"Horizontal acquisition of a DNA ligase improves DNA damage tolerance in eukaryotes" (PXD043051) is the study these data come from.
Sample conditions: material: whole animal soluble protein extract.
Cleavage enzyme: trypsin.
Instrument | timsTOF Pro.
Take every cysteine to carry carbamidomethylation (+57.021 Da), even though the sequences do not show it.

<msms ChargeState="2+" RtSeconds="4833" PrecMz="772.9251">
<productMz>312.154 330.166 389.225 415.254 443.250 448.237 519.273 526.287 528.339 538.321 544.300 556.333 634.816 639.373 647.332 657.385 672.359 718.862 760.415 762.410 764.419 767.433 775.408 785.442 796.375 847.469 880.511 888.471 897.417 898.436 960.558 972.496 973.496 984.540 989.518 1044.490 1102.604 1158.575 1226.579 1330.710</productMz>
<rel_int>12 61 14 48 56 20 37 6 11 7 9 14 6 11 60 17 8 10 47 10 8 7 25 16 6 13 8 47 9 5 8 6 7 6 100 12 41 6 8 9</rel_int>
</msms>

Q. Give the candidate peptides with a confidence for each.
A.
* LTDIITQLQALCR (confidence 99%)

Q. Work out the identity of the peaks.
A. b(3)-H2O 312.154, b(3) 330.166, a(4) 415.254, b(4) 443.250, y(3) 448.237, y(4) 519.273, a(5) 528.339, b(5)-H2O 538.321, b(5) 556.333, b(6)-H2O 639.373, y(5) 647.332, b(6) 657.385, y(6) 760.415, prec-NH3++ 764.419, b(7)-H2O 767.433, b(7) 785.442, b(8)-H2O 880.511, y(7) 888.471, y(8)-NH3 972.496, y(8)-NH3 13C 973.496, y(8) 989.518, y(9) 1102.604, y(11) 1330.710

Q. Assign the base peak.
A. m/z 989.518 = y(8); the last 8 residues (TQLQALCR), charge 1+.

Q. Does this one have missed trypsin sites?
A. Missed cleavages: none.

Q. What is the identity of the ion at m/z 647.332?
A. For m/z 647.332, the assignment is y(5): the last 5 residues (QALCR), charge 1+.

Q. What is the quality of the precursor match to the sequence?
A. Referenced to the computed m/z of 772.9269, the error is -2.3 ppm.